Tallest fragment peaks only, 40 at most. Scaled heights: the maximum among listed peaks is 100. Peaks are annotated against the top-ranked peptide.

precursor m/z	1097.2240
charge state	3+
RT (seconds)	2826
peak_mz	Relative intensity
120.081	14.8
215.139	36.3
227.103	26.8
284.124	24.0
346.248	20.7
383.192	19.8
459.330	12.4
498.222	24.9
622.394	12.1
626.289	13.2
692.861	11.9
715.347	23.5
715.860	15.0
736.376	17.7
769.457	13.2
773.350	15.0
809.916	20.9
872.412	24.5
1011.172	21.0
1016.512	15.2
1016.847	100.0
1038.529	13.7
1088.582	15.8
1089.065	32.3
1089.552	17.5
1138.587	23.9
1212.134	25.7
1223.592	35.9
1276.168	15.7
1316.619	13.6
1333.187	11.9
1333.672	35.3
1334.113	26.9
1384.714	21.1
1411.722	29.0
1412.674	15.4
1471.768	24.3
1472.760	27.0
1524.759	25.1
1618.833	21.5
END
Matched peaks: {"346.248": "y(3) +AKK", "459.330": "y(4) +I", "622.394": "y(5) +Y", "769.457": "y(6) +F", "1384.714": "y(14)", "692.861": "y(14) 2+", "1471.768": "y(15) +S", "736.376": "y(15) 2+", "1618.833": "y(16) +F", "809.916": "y(16) 2+", "1333.187": "y(26) 2+", "1016.512": "y(30) 3+", "215.139": "a(2)", "284.124": "internal PEG", "383.192": "internal PEGV", "498.222": "internal PEGVD", "120.081": "imm. F", "1472.760": "y(15) 13C"}
Peptide matches:
1. ELPEGVDQFVTGTANIFSGGGGSNSVFYIAKK (prob. 90%)
PTMs: none | Precursor mass error: +6.0 ppm | Matched intensity: 38% | Backbone bonds with an ion: 9 of 31 | From protein: TonB-dependent receptor plug (Celly_1371, F0RHT4) | Taxon: Cellulophaga lytica | Precursor neutral mass: 3288.650 Da

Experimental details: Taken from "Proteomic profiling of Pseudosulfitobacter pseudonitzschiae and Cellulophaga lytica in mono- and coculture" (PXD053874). Species listed for the study: Cellulophaga lytica and Pseudosulfitobacter pseudonitzschiae. The sample: material: cells from agar colonies; medium: RMAR agar (1.2% agar). The enzyme used for digestion was trypsin. The peptide ions were fragmented by HCD; the mass spectrometer was Orbitrap Exploris 480.